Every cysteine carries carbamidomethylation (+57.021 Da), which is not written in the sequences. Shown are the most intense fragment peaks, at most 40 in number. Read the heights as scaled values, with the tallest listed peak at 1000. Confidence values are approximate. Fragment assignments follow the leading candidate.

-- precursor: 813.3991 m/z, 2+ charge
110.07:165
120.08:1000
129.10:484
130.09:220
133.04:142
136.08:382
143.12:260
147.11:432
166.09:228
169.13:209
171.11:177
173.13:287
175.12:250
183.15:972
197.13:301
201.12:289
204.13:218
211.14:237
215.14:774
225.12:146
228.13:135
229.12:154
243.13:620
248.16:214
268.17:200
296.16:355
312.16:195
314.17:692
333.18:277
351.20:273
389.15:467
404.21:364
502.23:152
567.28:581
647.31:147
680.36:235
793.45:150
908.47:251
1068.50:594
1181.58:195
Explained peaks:
129.10	y1-H2O
130.09	y1-NH3
133.04	imm C(cam)
136.08	imm Y
147.11	y1
201.12	internal DI-CO
215.14	a2
225.12	b2-H2O
229.12	internal DI
243.13	b2
296.16	b3-H2O
314.17	b3
333.18	y3
389.15	internal LCD
404.21	y4
502.23	internal LCDI
567.28	y5
680.36	y6
793.45	y7
908.47	y8
1068.50	y9
1181.58	y10
Peptide: ELAMLCDIIYAGEK
Chance of being right: 99%
Modifications: only the fixed ones
Formula: C71H116N16O23S2
Theoretical neutral mass: 1624.7841 Da
Intensity explained: 59%
Bonds covered: 11 of 13
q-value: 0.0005
Neutral mass: 1624.784 Da
Residues whose order the peaks leave open: E1-L2, G12-E13

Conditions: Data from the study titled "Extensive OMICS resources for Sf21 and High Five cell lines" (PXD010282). The study's record names Spodoptera frugiperda and Trichoplusia ni. Experimental condition: strain: Sf21; material: cells; extract: tryptic peptides, high pH reversed-phase prefractionated; method: MaxQuant Andromeda peak list, HCD FTMS. Digestion: trypsin. The peak lists were processed by MaxQuant, which moves fragments of known charge to their 1+ m/z.